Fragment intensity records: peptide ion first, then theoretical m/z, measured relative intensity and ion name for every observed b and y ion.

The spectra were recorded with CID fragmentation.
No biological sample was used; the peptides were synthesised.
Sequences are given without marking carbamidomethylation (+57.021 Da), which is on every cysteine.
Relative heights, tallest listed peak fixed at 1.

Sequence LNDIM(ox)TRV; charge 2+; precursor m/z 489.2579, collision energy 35
[
	(228.134, 0.35) b2
	(261.639, 0.11) y4²⁺
	(274.187, 0.08) y2
	(318.181, 0.01) y5²⁺
	(343.161, 0.32) b3
	(375.235, 0.35) y3
	(430.718, 0.57) b7²⁺
	(432.716, 0.15) y7²⁺
	(456.245, 0.23) b4
	(522.270, 0.70) y4
	(603.281, 0.08) b5
	(635.354, 0.30) y5
	(704.328, 0.04) b6
	(750.381, 1.00) y6
	(860.429, 0.02) b7
	(864.424, 0.17) y7
]

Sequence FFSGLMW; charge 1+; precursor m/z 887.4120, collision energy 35
[
	(295.144, 0.02) b2
	(336.138, 0.06) y2
	(382.176, 0.03) b3
	(439.198, 0.03) b4
	(449.222, 0.03) y3
	(506.243, 0.07) y4
	(552.282, 0.36) b5
	(593.275, 0.18) y5
	(683.322, 1.00) b6
	(740.344, 0.06) y6
]

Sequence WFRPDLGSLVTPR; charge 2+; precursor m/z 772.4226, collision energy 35
[
	(272.172, 0.07) y2
	(334.155, 0.03) b2
	(365.216, 0.01) y7²⁺
	(373.219, 0.04) y3
	(421.758, 0.03) y8²⁺
	(472.288, 0.06) y4
	(479.272, 0.03) y9²⁺
	(480.240, 0.01) b8²⁺
	(490.256, 0.24) b3
	(527.798, 0.07) y10²⁺
	(536.782, 0.03) b9²⁺
	(585.372, 0.06) y5
	(586.317, 0.04) b10²⁺
	(587.309, 0.07) b4
	(605.849, 0.12) y11²⁺
	(636.840, 0.34) b11²⁺
	(672.404, 0.06) y6
	(679.383, 0.06) y12²⁺
	(685.367, 0.12) b12²⁺
	(702.336, 0.90) b5
	(729.425, 0.33) y7
	(815.420, 0.04) b6
	(842.509, 1.00) y8
	(872.441, 0.03) b7
	(957.536, 0.06) y9
	(959.473, 0.06) b8
	(1054.589, 0.61) y10
	(1072.557, 0.09) b9
	(1171.626, 0.15) b10
	(1272.674, 0.13) b11
	(1369.726, 0.06) b12
]

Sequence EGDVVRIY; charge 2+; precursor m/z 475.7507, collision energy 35
[
	(182.081, 0.49) y1
	(187.071, 0.03) b2
	(295.165, 0.30) y2
	(302.098, 0.08) b3
	(325.205, 0.02) y5²⁺
	(382.719, 0.63) y6²⁺
	(385.214, 0.11) b7²⁺
	(401.167, 0.08) b4
	(451.266, 1.00) y3
	(500.235, 0.06) b5
	(550.335, 0.89) y4
	(649.403, 0.08) y5
	(656.336, 0.05) b6
	(764.430, 0.04) y6
	(769.420, 0.17) b7
]

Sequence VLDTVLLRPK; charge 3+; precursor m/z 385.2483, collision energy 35
[
	(213.160, 0.10) b2
	(313.721, 0.01) y5²⁺
	(363.255, 0.01) y6²⁺
	(413.779, 0.05) y7²⁺
	(471.293, 1.00) y8²⁺
	(513.351, 0.02) y4
	(528.303, 0.34) b5
	(626.435, 0.01) y5
]

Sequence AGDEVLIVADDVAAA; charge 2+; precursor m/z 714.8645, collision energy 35
[
	(373.135, 0.02) b4
	(446.225, 0.02) y5
	(472.204, 0.15) b5
	(561.251, 0.12) y6
	(585.288, 0.20) b6
	(632.289, 0.89) y7
	(698.372, 1.00) b7
	(731.357, 0.85) y8
	(797.440, 0.98) b8
	(844.441, 0.20) y9
	(868.477, 0.23) b9
	(957.525, 0.10) y10
	(983.504, 0.04) b10
	(1056.594, 0.01) y11
	(1197.600, 0.05) b12
	(1268.637, 0.15) b13
]

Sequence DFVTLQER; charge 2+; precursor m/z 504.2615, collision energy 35
[
	(175.119, 0.04) y1
	(263.103, 0.46) b2
	(304.162, 0.09) y2
	(362.171, 0.40) b3
	(373.214, 0.10) y6²⁺
	(432.220, 0.24) y3
	(446.748, 0.02) y7²⁺
	(463.219, 0.13) b4
	(545.304, 0.20) y4
	(576.303, 0.09) b5
	(646.352, 1.00) y5
	(704.361, 0.05) b6
	(745.420, 0.55) y6
	(833.404, 0.03) b7
]